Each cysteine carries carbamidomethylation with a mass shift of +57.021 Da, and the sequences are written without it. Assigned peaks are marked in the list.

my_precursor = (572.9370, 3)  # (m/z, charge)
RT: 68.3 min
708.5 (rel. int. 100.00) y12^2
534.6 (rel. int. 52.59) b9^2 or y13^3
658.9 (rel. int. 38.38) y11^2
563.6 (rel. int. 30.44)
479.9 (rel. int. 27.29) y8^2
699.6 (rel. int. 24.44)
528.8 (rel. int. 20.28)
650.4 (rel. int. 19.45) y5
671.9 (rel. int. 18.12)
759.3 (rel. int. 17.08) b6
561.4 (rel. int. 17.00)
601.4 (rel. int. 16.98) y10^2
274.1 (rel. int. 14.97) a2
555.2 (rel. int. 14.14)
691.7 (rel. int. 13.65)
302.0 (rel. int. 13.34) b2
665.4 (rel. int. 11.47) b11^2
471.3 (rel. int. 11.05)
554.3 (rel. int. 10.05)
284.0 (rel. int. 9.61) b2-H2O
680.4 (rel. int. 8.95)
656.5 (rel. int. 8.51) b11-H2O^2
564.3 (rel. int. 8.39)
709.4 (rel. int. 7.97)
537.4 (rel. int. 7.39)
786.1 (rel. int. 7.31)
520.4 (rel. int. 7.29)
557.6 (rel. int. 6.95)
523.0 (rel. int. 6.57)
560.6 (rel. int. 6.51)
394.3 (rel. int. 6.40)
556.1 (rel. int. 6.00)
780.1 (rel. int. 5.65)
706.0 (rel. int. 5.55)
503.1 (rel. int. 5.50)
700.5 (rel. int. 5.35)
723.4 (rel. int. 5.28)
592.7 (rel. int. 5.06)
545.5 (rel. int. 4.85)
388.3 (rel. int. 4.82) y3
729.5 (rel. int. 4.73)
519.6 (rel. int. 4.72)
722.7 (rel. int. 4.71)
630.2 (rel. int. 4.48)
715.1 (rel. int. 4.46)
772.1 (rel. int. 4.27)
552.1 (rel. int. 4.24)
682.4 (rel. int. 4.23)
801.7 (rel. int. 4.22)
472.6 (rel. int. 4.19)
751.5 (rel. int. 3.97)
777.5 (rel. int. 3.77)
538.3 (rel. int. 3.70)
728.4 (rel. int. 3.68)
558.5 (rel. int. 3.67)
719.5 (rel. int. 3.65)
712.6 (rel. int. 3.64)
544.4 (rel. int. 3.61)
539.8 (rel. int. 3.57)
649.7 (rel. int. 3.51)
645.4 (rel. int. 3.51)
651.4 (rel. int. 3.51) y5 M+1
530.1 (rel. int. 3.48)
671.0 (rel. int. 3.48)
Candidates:
1. DWVDKDGNHFDQLK | 99%
Modified residues: none
Theoretical neutral mass: 1715.7903 Da
Cleavages seen: 6 of 13
Source protein: Thymidylate synthase (thyA, A6QGX8)
Residues: 155-168
Observed mass: 1715.789 Da

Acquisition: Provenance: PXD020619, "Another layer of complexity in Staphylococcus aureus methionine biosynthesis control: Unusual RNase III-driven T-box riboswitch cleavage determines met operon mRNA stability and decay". The sample derives from Staphylococcus aureus subsp. aureus str. Newman. The proteins were cleaved with trypsin. Tandem mass spectra were obtained by CID. Fragments were measured at unit resolution, so match them within 0.5 m/z.